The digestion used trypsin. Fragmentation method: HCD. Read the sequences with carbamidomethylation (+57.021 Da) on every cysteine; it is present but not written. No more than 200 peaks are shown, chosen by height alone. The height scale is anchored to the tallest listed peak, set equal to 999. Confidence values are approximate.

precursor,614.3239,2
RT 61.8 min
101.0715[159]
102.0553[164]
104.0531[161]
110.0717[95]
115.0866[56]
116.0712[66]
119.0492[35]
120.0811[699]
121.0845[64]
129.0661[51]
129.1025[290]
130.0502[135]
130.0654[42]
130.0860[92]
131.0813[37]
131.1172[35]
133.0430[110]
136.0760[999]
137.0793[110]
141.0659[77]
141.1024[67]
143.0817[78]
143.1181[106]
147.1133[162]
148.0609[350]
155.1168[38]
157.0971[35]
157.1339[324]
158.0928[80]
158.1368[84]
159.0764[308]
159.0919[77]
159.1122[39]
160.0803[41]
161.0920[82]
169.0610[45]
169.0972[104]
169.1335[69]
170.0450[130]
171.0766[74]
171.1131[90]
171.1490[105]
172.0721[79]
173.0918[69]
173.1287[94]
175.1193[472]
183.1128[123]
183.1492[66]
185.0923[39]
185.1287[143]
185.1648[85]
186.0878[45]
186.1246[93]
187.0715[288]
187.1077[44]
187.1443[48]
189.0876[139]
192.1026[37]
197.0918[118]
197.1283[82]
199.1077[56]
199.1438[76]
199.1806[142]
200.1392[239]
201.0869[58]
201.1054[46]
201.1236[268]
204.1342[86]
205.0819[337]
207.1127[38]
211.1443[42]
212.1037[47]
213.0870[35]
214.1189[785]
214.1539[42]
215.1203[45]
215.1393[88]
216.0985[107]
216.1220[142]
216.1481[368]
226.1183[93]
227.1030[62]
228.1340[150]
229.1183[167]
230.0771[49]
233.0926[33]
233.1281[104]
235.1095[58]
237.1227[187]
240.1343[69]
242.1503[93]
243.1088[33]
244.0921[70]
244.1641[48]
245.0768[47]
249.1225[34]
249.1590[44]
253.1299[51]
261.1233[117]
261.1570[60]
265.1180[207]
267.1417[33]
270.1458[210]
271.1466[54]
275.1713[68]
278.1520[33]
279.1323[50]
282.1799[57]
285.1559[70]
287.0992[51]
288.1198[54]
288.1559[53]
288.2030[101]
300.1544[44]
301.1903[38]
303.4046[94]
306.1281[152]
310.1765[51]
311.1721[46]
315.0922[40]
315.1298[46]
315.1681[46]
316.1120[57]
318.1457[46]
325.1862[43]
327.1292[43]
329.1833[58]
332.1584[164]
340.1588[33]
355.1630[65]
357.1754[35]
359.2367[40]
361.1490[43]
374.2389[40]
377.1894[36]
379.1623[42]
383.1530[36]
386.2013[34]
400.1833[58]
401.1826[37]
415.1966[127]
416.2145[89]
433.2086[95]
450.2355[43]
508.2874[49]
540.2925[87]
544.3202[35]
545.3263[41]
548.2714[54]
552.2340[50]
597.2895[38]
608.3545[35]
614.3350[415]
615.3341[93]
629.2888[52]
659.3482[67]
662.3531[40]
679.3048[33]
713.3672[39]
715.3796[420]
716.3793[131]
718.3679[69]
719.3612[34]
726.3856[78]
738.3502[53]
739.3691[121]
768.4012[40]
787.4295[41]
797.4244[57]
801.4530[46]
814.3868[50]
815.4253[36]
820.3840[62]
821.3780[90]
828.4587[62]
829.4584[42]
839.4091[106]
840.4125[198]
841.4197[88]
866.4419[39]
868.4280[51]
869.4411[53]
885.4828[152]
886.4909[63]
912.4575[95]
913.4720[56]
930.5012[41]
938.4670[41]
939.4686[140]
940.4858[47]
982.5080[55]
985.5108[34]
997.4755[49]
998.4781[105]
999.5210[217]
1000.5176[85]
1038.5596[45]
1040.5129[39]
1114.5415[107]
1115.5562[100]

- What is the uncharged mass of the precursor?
  Neutral mass: 1226.633 Da; formula: (m/z − 1.00728) × 2.

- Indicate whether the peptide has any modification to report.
  Nope.

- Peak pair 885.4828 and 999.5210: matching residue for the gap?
  Between the peaks lies a gap of 114.0382, matching asparagine (N), for which the residue mass is 114.0429.

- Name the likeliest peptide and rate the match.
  {"LDNGLTYYIR": "99%"}

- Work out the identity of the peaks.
  175.1193 y(1)+ +R
288.2030 y(2)+ +I
715.3796 y(5)+ +TYY
828.4587 y(6)+ +L
885.4828 y(7)+ +G
999.5210 y(8)+ +N
1114.5415 y(9)+ +D
229.1183 b(2)+ +LD
400.1833 b(4)+ +NG
158.0928 y(1)-NH3+
982.5080 y(8)-NH3+
383.1530 b(4)-NH3+
597.2895 b(6)-NH3+
201.1236 a(2)+
315.1681 a(3)+
285.1559 internal NGL
287.0992 internal DNG
386.2013 internal NGLT
136.0760 immonium Y
137.0793 immonium Y isotope
716.3793 y(5)+ isotope
829.4584 y(6)+ isotope
886.4909 y(7)+ isotope
1000.5176 y(8)+ isotope

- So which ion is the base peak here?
  For m/z 136.0760, the assignment is immonium Y: the immonium ion of tyrosine.

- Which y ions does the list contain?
  y1, y2, y5, y6, y7, y8 and y9.

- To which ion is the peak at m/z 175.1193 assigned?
  m/z 175.1193 = y(1)+; the last residue (R), charge 1+.

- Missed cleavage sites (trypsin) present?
  There are none.